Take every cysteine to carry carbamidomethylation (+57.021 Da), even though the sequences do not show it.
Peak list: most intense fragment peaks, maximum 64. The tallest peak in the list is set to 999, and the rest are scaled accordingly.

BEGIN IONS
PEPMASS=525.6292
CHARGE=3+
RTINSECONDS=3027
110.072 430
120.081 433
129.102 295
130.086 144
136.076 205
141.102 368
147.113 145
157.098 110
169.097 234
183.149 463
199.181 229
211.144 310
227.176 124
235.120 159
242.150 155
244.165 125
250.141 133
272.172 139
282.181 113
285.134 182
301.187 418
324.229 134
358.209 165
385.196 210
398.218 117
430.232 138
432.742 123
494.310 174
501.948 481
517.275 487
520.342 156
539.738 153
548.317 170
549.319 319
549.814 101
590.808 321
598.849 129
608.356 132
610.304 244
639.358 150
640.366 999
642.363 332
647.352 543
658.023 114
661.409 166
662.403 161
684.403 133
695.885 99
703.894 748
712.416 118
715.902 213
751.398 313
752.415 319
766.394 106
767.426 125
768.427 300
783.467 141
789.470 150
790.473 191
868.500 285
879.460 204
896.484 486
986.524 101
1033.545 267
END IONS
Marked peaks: y1 147.113 | y2 244.165 | y3 301.187 | y4 430.232 | y6 640.366 | y7 768.427 | y8 896.484 | y9 1033.545 | y9++ 517.275 | y10++ 590.808 | y11++ 647.352 | y12++ 703.894 | y13++ 752.415 | y13+++ 501.948 | b2 169.097 | b3 282.181 | y1-H2O 129.102 | y1-NH3 130.086 | y7-NH3 751.398 | y8-NH3 879.460 | a2 141.102 | int. PL-CO 183.149 | int. LL-CO 199.181 | int. PL 211.144 | int. LL 227.176 | int. FH 285.134 | int. PLL 324.229 | int. LFH 398.218 | int. PLLFH 608.356 | immonium H 110.072 | immonium F 120.081
Potential peptides:
  APLLFHQQPLEGPK	0.99
Elemental formula: C74H115N19O19 | Monoisotopic mass: 1573.8617 Da | Backbone bonds with an ion: 12 of 13 | Protein: RAD9, HUS1, RAD1-interacting nuclear orphan protein 1 (RHNO1, Q9BSD3) | Position in protein: 14-27 | Protein's organism: Homo sapiens | Order not fixed by the main ion series: P9-L10

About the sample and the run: The sample is from Homo sapiens. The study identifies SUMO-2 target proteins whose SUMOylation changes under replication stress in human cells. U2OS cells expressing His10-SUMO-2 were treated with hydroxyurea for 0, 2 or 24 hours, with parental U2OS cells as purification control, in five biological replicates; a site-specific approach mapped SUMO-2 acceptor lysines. Recorded for this sample: strain: U2OS; treatment: hydroxyurea; time: 24 h; extract: His10-SUMO-2 conjugate purification (denaturing). The digestion used trypsin. The peptide ions were fragmented by HCD.